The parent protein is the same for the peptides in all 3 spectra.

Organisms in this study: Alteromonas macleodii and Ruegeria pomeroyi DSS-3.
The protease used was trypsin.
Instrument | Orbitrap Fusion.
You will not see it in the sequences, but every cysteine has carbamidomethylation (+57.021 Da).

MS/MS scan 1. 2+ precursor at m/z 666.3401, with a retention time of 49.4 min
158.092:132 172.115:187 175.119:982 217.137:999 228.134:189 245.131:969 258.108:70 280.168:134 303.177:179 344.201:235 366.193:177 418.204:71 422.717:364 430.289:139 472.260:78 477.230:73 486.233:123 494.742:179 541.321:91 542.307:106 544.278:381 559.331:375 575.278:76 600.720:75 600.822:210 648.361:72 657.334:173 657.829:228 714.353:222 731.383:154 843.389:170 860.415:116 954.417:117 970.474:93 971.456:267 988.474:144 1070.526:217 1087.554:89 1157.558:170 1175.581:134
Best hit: MLVQEGDEVRR, very high, 99%
Annotated peaks: 158.092 -> y1-NH3; 175.119 -> y1; 217.137 -> a2; 228.134 -> internal-VQ; 245.131 -> b2; 258.108 -> internal-QE; 344.201 -> b3; 366.193 -> y6^2; 430.289 -> y3; 472.260 -> b4; 486.233 -> y8-NH3^2; 494.742 -> y8^2; 541.321 -> y4-H2O; 542.307 -> y4-NH3; 544.278 -> y9^2; 559.331 -> y4; 600.822 -> y10^2; 657.334 -> precursor-H2O^2; 657.829 -> precursor-NH3^2; 714.353 -> y6-NH3; 731.383 -> y6; 843.389 -> y7-NH3; 860.415 -> y7; 970.474 -> y8-H2O; 971.456 -> y8-NH3; 988.474 -> y8; 1070.526 -> y9-NH3; 1087.554 -> y9; 1157.558 -> b10

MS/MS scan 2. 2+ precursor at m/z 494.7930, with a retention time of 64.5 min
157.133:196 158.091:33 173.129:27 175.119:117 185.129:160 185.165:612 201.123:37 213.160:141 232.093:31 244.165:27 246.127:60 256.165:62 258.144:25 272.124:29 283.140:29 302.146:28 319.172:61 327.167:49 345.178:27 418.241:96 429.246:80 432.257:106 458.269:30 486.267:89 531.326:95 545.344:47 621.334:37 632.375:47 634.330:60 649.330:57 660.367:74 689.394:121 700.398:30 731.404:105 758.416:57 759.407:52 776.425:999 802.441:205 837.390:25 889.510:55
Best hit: VISGSILSGR, very high, 99%
Annotated peaks: 158.091 -> y1-NH3; 173.129 -> internal-IS-CO; 175.119 -> y1; 185.165 -> a2; 201.123 -> internal-IS; 213.160 -> b2; 232.093 -> internal-SGS; 258.144 -> internal-ISG; 302.146 -> y3-NH3; 319.172 -> y3; 345.178 -> internal-ISGS; 432.257 -> y4; 545.344 -> y5; 632.375 -> y6; 689.394 -> y7; 758.416 -> y8-H2O; 759.407 -> y8-NH3; 776.425 -> y8; 889.510 -> y9
Probably mixed in: ALAAELGVSR (2+), giving 185.129 -> b2; 256.165 -> b3; 418.241 -> y4; 531.326 -> y5; 660.367 -> y6; 731.404 -> y7; 802.441 -> y8

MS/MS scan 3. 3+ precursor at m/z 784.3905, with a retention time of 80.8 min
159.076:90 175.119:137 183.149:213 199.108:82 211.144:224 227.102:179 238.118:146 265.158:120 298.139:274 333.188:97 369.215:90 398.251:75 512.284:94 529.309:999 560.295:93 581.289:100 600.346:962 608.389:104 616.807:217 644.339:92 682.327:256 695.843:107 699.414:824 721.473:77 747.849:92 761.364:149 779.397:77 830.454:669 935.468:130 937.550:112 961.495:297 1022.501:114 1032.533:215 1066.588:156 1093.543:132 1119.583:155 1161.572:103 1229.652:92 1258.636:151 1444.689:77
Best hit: GTPLLCHKDAPEAMMVAPVTGR, very high, 99%
Annotated peaks: 159.076 -> b2; 175.119 -> y1; 183.149 -> internal-PL-CO; 199.108 -> internal-TP; 211.144 -> internal-PL; 227.102 -> internal-PE; 238.118 -> b3-H2O; 265.158 -> y5^2; 298.139 -> internal-APE; 333.188 -> y3; 369.215 -> b4; 512.284 -> y5-NH3; 529.309 -> y5; 581.289 -> y11^2; 600.346 -> y6; 695.843 -> b13^2; 699.414 -> y7; 761.364 -> b14^2; 830.454 -> y8; 961.495 -> y9; 1022.501 -> b9; 1032.533 -> y10; 1093.543 -> b10; 1161.572 -> y11; 1258.636 -> y12; 1444.689 -> y14
Probably mixed in: RQIPIITDEYPDKNFGSGAVK (3+), giving 398.251 -> b3; 608.389 -> b5; 721.473 -> b6; 937.550 -> b8; 1066.588 -> b9; 1119.583 -> y11; 1229.652 -> b10

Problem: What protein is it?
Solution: Na(+)-translocating NADH-quinone reductase subunit A (nqrA, Q5LLJ1, Ruegeria pomeroyi).

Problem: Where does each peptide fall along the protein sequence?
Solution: MLVQEGDEVRR (45-55), GTPLLCHKDAPEAMMVAPVTGR (56-77), VISGSILSGR (300-309).

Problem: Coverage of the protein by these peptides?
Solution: 10% (43 of 447 residues).